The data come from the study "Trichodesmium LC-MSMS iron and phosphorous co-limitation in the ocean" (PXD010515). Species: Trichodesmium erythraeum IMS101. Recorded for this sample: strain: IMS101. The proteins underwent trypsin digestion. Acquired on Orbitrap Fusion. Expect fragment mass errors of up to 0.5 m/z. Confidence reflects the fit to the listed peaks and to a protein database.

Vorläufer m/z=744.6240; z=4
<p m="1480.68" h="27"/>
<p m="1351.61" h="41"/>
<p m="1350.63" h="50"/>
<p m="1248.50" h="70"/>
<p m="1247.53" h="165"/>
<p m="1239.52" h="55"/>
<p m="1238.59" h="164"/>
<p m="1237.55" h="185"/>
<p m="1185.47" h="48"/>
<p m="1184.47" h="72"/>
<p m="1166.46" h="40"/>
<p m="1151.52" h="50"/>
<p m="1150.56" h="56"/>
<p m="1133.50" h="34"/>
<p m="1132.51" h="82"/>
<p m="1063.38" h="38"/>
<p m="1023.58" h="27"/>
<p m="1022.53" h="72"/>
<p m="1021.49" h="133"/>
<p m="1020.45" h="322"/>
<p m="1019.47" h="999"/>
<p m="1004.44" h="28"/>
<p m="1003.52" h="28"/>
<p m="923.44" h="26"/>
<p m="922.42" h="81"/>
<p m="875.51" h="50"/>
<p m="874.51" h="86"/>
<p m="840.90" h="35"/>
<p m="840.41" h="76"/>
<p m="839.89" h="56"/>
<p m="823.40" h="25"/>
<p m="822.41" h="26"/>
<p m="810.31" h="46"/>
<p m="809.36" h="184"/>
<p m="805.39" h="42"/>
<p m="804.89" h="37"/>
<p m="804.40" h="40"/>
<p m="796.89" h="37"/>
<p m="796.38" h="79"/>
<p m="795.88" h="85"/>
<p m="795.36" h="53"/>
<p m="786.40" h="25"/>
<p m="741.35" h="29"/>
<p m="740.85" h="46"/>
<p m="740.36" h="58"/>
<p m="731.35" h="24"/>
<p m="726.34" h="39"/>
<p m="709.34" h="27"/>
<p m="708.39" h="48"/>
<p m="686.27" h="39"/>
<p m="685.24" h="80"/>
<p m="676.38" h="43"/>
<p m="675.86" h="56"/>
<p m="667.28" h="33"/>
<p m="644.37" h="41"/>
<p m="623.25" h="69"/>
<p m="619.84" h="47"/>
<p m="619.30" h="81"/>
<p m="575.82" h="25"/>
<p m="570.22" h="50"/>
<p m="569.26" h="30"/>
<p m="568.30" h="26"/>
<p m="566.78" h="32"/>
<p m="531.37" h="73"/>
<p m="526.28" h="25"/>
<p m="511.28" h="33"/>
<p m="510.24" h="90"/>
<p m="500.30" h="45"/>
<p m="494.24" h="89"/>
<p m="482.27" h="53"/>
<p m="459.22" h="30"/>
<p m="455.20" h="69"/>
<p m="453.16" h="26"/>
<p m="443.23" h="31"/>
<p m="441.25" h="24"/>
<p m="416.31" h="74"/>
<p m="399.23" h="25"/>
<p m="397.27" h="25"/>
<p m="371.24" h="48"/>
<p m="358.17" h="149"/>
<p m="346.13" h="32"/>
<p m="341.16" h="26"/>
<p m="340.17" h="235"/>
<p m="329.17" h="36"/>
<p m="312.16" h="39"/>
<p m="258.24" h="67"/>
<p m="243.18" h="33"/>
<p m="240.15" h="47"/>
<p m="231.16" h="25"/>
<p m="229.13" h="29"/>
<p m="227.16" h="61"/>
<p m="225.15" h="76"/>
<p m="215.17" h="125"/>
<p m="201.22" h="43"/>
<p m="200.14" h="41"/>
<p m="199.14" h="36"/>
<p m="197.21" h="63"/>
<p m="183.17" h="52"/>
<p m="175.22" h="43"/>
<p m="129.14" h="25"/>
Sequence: EKELPELDDDLAQEISEFETIDKLR 98%
Elemental formula: C129H207N31O49
Error: +0.3 ppm
Matched intensity: 24%
Bonds covered: 14 of 24
Species: Trichodesmium erythraeum
Precursor neutral mass: 2974.467 Da
Fragment assignments:
- y1, 175.22
- b2-H2O, 240.15
- b2, 258.24
- y3-NH3, 399.23
- y3, 416.31
- b4-H2O, 482.27
- y12 3+, 494.24
- b4, 500.30
- y4, 531.37
- y10 2+, 619.30
- y5, 644.37
- b12 2+, 685.24
- b6, 726.34
- y13-NH3 2+ or y13-H2O 2+, 795.88
- b7-NH3, 822.41
- y14 2+, 839.89
- y7, 874.51
- y7 M+1, 875.51
- y8-H2O, 1003.52
- y9-H2O, 1132.51
- y9-H2O M+1, 1133.50
- y9, 1150.56
- y9 M+1, 1151.52
- b10, 1184.47
- b10 M+1, 1185.47
- y10, 1237.55